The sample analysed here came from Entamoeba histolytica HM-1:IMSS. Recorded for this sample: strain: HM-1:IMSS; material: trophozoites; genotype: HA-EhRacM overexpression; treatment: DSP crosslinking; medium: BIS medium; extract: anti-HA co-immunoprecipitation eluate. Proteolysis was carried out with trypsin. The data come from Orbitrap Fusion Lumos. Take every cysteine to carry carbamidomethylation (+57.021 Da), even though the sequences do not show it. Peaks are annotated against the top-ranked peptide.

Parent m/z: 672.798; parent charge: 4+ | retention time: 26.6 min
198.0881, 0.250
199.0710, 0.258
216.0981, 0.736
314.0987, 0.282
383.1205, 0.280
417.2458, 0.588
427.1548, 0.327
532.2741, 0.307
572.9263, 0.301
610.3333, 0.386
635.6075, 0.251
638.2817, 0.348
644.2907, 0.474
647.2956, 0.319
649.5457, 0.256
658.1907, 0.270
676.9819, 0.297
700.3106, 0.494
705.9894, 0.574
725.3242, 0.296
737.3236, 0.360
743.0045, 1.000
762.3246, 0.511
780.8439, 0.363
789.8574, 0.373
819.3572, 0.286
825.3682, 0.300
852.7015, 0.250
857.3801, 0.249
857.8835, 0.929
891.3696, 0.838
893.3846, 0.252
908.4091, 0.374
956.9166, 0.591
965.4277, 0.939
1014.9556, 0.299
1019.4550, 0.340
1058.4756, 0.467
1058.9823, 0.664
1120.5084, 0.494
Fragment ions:
417.2458 y3
532.2741 y4
647.2956 y5
762.3246 y6
891.3696 y7
1019.4550 y8
1120.5084 y9
725.3242 y12++
857.8835 y14++
908.4091 y15++
965.4277 y16++
1014.9556 y17++
676.9819 y17+++
1058.4756 y18++
705.9894 y18+++
216.0981 b2
780.8439 y13-NH3++
956.9166 y16-NH3++
198.0881 b2-H2O
199.0710 b2-NH3
314.0987 b3-NH3
427.1548 b4-H2O
1058.9823 y18++ isotope
Potential peptides:
* TNDNQSVNTHQNNTTKEDDDIER (very strong, 99%)
Modifications: none
Chemical formula: C104H166N36O48
Intensity explained: 64%
Bonds covered: 14 of 22
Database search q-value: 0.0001
From protein: HEAT repeat domain containing protein (EHI_146520, C4MA08)
Observed mass: 2687.163 Da
Order taken from the database: T1-N2, D3-Q5, H10-Q11, N12-T14, I21-R23